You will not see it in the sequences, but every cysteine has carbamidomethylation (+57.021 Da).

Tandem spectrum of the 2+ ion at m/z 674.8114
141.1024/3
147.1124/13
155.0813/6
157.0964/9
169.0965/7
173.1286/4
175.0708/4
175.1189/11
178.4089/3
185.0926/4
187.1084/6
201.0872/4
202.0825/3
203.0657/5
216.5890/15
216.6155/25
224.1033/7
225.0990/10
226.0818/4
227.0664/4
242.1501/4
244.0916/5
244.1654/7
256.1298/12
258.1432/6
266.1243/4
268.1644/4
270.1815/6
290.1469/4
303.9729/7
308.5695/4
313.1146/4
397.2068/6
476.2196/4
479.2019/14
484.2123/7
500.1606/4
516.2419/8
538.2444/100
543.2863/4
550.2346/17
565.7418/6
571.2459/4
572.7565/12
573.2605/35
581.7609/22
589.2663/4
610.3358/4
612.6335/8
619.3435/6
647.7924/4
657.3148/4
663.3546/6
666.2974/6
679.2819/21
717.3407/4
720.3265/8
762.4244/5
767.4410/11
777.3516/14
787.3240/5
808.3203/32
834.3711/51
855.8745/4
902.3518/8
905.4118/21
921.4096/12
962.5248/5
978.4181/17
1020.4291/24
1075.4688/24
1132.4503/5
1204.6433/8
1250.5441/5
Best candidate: VSSPGLEEAGCSR
Probability correct: 0.99
Other candidates: n/a
Source protein: BRCA1-A complex subunit RAP80 (UIMC1, G3N0S0) | Location: 656-668 | Species: Bos taurus | Observed mass: 1347.608 Da
Fragment assignments: internal PG (155.08); internal SP-CO (157.10); b2-H2O (169.10); internal SS (175.07); y1 (175.12); internal SP (185.09); b2 (187.11); internal EA (201.09); b3-H2O (256.13); internal PGL (268.16); internal PGLE (397.21); y4 (479.20); y10²⁺ (538.24); y5 (550.23); y11-H2O²⁺ (572.76); y11²⁺ (581.76); parent-NH3²⁺ (666.30); y6 (679.28); y7 (808.32); y8 (921.41); y9 (978.42); y10 (1075.47)
Likely co-fragmented peptide: DSQDAGGFGPEDR (2+, m/z 675.78): b2 (203.07); y2 (290.15); y4 (516.24); y5 (573.26); y6 (720.33); y7 (777.35); y8 (834.37); y9 (905.41); y10 (1020.43)

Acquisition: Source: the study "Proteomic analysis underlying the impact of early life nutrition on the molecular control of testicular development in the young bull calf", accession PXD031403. The material is from Bos taurus. Experimental condition: material: testes parenchyma. Protease: trypsin. Mass spectrometer Q Exactive, fragmentation HCD.